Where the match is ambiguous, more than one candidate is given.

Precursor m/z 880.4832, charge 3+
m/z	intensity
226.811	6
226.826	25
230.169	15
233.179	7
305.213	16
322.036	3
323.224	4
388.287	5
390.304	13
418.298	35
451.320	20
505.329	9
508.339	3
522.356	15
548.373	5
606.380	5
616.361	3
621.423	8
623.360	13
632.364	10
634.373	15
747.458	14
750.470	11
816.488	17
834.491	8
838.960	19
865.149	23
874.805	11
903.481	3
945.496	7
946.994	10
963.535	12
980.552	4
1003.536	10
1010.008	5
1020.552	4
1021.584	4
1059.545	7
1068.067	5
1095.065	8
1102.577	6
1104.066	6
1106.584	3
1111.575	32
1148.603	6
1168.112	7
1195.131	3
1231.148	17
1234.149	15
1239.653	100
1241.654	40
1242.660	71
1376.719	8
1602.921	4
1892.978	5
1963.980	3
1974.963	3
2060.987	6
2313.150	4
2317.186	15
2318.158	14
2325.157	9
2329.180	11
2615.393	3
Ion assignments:
  451.320 y1 +K(+304.21)
  522.356 y2 +A
  621.423 y3 +V
  750.470 y4 +E
  1021.584 y6 +RD
  632.364 y8 2+ +T(+27.99)L
  838.960 y12 2+
  903.481 y13 2+ +E
  1892.978 y14 +S
  946.994 y14 2+
  1003.536 y15 2+ +L
  1068.067 y16 2+ +E
  1111.575 y17 2+ +S
  418.298 b1 +(+304.21)-I
  505.329 b2 +S
  634.373 b3 +E
  747.458 b4 +L
  834.491 b5 +S
  963.535 b6 +E
  1020.552 b7 +G
  1148.603 b8 +Q
  1376.719 b10 +ID
  945.496 b14 2+
  1010.008 b15 2+ +E
  1059.545 b16 2+ +V
  1095.065 b17 2+ +A
  623.360 y8-H2O 2+
  1102.577 y17-H2O 2+
  616.361 b3-H2O
  390.304 a1
  606.380 a3
  874.805 precursor-NH3 3+
  305.213 whole tag
Top candidate: (+304.21)-ISELSEGQIDT(+27.99)LRDEVAK(+304.21)
Confidence: 85%
Molecular formula: C101[13C]14H193N25[15N]4O40
Calculated monoisotopic mass: 2638.4311 Da
Matched intensity: 44%
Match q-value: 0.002
Observed mass: 2638.428 Da
Order not shown by the fragments: I9-D10, T11-L12, R13-D14

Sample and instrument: Proteins were subjected to digestion with trypsin. What were the spectra measured on? Orbitrap Fusion Lumos.